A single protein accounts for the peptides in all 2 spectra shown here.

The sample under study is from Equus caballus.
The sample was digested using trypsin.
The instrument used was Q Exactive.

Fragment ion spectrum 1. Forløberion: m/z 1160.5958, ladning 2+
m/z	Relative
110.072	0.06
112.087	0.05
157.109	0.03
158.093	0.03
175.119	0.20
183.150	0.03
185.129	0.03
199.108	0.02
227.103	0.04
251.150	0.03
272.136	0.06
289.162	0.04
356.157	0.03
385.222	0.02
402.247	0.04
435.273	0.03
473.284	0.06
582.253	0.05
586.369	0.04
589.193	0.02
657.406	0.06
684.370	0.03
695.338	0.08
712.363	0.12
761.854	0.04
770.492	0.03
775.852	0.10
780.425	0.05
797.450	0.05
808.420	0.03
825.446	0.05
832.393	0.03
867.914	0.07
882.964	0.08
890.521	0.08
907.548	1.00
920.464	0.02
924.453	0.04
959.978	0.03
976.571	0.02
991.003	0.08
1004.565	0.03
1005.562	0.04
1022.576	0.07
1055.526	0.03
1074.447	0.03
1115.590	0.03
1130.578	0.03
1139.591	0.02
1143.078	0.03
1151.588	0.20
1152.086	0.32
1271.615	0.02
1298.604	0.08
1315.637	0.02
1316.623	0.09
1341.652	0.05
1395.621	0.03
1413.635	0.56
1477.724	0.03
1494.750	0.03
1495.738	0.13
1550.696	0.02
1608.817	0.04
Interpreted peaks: 175.119: y(1), 289.162: y(2), 402.247: y(3), 473.284: y(4), 586.369: y(5), 657.406: y(6), 770.492: y(7), 907.548: y(8), 1022.576: y(9), 1495.738: y(13), 1608.817: y(14), 882.964: y(15)²⁺, 991.003: y(17)²⁺, 1055.526: y(18)²⁺, 712.363: b(6), 825.446: b(7), 1298.604: b(11), 1413.635: b(12), 1550.696: b(13), 775.852: b(13)²⁺, 832.393: b(14)²⁺, 867.914: b(15)²⁺, 924.453: b(16)²⁺, 959.978: b(17)²⁺, 157.109: y(1)-H2O, 158.093: y(1)-NH3, 272.136: y(2)-NH3, 385.222: y(3)-NH3, 890.521: y(8)-NH3, 1477.724: y(13)-H2O, 695.338: b(6)-NH3, 808.420: b(7)-NH3, 1395.621: b(12)-H2O, 183.150: a(2), 684.370: a(6), 797.450: a(7), 1151.588: p-H2O²⁺, 1152.086: p-NH3²⁺, 185.129: internal LA, 199.108: internal PE-CO, 227.103: internal PE, 251.150: internal HL, 435.273: internal HLAL, 589.193: internal PC[Carbamidomethyl]SEN[Deamidated], 110.072: Imm-H, 112.087: Imm-R-NH3
Candidate sequences:
  LPESERLPC[Carbamidomethyl]SEN[Deamidated]HLALALNR (prob. 99%)

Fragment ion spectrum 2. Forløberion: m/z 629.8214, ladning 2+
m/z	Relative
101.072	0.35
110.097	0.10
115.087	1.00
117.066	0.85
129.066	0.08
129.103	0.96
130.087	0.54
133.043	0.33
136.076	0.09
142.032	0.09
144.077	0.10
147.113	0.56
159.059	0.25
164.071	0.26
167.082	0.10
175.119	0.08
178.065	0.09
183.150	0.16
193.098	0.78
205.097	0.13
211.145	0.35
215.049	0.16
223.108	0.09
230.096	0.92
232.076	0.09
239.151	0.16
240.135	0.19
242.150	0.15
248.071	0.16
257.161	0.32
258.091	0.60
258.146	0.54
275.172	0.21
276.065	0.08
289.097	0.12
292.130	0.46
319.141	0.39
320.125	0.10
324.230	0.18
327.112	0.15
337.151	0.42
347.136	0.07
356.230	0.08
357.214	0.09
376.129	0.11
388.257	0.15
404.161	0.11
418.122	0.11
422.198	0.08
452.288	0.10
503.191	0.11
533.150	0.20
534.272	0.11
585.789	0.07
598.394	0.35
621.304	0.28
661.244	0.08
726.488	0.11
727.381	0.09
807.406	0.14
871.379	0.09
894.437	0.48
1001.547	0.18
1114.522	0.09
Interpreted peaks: 147.113: y(1), 275.172: y(2), 388.257: y(3), 598.394: y(5), 726.488: y(6), 1001.547: y(8), 258.091: b(2), 418.122: b(3), 533.150: b(4), 661.244: b(5), 871.379: b(7), 129.103: y(1)-H2O, 130.087: y(1)-NH3, 257.161: y(2)-H2O, 258.146: y(2)-NH3, 230.096: a(2), 621.304: p-NH3²⁺, 324.230: internal PLL, 404.161: internal C[Carbamidomethyl]DK, 452.288: internal PLLQ, 101.072: Imm-Q, 133.043: Imm-C(cam)
Candidate sequences:
  [Delta:H(2)C(2)]-AC[Carbamidomethyl]C[Carbamidomethyl]DKPLLQK (prob. 90%)

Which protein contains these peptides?
Albumin (ALB, P35747).

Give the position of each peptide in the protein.
ACCDKPLLQK (300-309), LPESERLPCSENHLALALNR (463-482).

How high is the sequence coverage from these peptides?
Residues covered: 30; residues in the protein: 607; coverage: 5%.